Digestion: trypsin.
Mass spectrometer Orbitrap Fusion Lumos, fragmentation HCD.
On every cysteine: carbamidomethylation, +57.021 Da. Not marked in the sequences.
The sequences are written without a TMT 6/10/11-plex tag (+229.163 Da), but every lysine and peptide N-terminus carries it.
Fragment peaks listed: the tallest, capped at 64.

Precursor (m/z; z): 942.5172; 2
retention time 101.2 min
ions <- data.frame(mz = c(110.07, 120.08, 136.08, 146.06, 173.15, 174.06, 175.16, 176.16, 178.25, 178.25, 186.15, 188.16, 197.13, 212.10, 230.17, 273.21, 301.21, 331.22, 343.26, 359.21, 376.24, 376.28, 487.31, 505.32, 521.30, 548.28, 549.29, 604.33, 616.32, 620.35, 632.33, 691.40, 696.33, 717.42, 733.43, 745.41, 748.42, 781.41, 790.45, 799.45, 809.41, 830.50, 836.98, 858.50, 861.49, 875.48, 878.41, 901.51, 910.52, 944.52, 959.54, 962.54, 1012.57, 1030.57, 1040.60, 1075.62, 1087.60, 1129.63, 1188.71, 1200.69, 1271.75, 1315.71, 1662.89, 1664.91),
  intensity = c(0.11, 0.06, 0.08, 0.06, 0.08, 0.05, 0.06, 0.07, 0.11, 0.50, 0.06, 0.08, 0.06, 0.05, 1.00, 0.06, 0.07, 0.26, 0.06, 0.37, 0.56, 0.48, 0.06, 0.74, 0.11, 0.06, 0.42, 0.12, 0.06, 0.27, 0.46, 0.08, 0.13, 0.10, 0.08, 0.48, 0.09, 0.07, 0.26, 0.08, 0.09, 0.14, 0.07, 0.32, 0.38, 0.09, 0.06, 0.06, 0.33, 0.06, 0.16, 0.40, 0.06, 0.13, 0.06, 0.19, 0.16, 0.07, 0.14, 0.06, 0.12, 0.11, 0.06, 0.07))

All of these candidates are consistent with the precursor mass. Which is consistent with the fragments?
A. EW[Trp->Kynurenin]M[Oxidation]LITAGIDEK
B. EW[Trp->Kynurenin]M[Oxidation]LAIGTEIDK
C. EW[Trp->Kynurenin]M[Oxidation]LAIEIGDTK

Answer A: EW[Trp->Kynurenin]M[Oxidation]LITAGIDEK.

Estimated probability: 90%
Peak annotations: y1 at 376.28 | y2 at 505.32 | y3 at 620.35 | y4 at 733.43 | y5 at 790.45 | y6 at 861.49 | y7 at 962.54 | y8 at 1075.62 | y9 at 1188.71 | b1 at 359.21 | b2 at 549.29 | b3 at 696.33 | b4 at 809.41 | y2-18 at 487.31 | y7-18 at 944.52 | y10-64 at 1271.75 | b3-64 at 632.33 | b4-64 at 745.41 | b5-64 at 858.50 | b6-64 at 959.54 | b8-64 at 1087.60 | b9-64 at 1200.69 | b10-64 at 1315.71 | a1 at 331.22 | a2 at 521.30 | a4 at 781.41 | prec-64^2 at 910.52 | cleaved tag at 230.17